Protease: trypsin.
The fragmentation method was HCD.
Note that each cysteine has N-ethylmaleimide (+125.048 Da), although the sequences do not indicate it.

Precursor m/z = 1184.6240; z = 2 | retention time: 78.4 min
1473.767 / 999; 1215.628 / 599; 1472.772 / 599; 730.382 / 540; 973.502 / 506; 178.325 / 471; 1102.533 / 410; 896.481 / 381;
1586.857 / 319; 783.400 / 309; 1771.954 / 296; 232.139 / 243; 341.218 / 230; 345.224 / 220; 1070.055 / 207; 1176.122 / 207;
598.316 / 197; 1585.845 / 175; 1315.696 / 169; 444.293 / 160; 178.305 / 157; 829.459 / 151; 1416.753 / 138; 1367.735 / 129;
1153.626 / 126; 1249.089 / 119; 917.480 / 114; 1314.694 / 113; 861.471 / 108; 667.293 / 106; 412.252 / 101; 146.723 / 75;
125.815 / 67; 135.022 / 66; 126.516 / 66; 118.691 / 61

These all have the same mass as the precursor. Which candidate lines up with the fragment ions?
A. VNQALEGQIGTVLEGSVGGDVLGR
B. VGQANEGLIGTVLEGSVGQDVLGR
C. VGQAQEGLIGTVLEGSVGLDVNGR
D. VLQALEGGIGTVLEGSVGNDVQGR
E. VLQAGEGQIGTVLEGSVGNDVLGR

Best fit: E
b and y ions that find a matching peak: 3 for A, 3 for B, 12 for C, 3 for D and 17 for E.

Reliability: near certain
Interpreted peaks:
- y2+, 232.14
- b3+, 341.22
- y3+, 345.22
- b4+, 412.25
- y4+, 444.29
- b6+, 598.32
- y7+, 730.38
- b8+, 783.40
- y8+, 829.46
- b9+, 896.48
- y10+, 973.50
- y11+, 1102.53
- b12+, 1153.63
- p-NH3++, 1176.12
- y12+, 1215.63
- y13+, 1314.69
- y13+ isotope, 1315.70
- y15+, 1472.77
- y15+ isotope, 1473.77
- y16+, 1585.85
- y16+ isotope, 1586.86